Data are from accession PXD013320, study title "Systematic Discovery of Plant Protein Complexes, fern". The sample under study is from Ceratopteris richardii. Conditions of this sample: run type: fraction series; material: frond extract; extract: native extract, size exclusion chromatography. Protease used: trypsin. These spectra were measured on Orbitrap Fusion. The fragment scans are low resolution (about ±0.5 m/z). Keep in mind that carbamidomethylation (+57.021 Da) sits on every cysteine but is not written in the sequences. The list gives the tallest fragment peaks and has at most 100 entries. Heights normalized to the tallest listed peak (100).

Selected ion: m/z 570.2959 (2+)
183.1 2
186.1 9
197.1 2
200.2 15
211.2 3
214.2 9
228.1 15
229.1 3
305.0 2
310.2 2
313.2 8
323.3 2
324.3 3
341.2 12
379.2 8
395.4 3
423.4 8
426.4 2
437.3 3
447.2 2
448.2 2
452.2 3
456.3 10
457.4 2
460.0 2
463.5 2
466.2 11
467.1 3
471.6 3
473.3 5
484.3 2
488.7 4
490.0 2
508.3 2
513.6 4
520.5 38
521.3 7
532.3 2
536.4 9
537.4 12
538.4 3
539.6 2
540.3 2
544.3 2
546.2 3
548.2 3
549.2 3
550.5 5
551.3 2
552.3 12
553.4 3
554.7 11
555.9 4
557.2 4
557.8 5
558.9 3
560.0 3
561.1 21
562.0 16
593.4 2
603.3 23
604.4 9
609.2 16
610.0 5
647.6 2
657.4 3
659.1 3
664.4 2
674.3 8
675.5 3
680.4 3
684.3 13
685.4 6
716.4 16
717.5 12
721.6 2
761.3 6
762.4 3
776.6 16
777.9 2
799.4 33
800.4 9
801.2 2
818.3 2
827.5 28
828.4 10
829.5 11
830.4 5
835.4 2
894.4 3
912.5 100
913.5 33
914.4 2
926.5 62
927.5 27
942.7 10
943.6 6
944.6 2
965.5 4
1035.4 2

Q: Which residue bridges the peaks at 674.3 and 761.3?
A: Gap: 87.0 | Match: serine (S) | Residue mass: 87.0

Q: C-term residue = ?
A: Arginine (R).

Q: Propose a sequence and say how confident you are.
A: NILDFASGFR (0.99)

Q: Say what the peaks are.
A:
y3: 379.2
y4: 466.2
y5: 537.4
y6: 684.3
y7: 799.4
y8: 912.5
b2: 228.1
b3: 341.2
b4: 456.3
b5: 603.3
b6: 674.3
b7: 761.3
b9: 965.5
y8-H2O: 894.4
b6-NH3: 657.4
a2: 200.2
a3: 313.2
prec-H2O(2+): 561.1
b4 13C: 457.4
y4 13C: 467.1
y5 13C: 538.4
b5 13C: 604.4
b6 13C: 675.5
y6 13C: 685.4
b7 13C: 762.4
y8 13C: 913.5

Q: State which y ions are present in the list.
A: y3, y4, y5, y6, y7 and y8.

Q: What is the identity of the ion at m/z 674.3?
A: m/z 674.3: b6, the first 6 residues (NILDFA), charge 1+.

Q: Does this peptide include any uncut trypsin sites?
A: No missed cleavages.

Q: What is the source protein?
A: 50S ribosomal protein L20 (KP509_02G015300, A0A8T2V6M4), residues 20 to 29; it is shared, with other genes numbering 4.